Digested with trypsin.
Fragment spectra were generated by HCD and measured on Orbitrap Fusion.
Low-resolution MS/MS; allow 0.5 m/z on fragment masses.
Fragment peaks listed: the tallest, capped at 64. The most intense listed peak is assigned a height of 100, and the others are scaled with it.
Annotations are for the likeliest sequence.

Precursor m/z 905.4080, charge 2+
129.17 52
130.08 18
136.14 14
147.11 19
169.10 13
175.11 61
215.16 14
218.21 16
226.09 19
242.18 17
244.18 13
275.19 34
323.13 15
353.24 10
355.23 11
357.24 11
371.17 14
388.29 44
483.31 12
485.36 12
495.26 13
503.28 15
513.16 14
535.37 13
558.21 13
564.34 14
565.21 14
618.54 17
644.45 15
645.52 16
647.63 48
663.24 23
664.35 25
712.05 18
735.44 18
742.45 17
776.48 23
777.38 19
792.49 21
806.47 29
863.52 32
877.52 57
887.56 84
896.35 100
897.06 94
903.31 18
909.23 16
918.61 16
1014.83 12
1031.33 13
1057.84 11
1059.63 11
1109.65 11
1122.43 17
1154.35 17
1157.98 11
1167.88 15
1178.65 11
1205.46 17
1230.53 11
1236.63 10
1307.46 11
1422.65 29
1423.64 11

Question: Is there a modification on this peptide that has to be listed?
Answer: No modification to report.

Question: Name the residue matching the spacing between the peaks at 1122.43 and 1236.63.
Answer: The two peaks differ by 114.20; this matches asparagine (N), residue mass 114.04.

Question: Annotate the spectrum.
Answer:
ion	m/z
y1 +K	147.11
y2 +A	218.21
y3 +G	275.19
y4 +L	388.29
y5 +D	503.28
b9	1122.43
b10 +N	1236.63
b11 +A	1307.46
b12 +D	1422.65
b12^2	712.05
y1-18	129.17
y5-18	485.36
b2-18	169.10
prec-18^2	896.35
b12 M+1	1423.64

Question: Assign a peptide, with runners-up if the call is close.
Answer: {"EGQFRDEMENADLGAK": "secure"}

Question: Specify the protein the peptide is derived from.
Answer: Centriolin (Cntrl, A2AL36), residues 1055 to 1070.

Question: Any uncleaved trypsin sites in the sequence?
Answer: 1 skipped, after R5.

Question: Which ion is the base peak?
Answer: m/z 896.35: prec-18^2, the whole peptide after loss of water.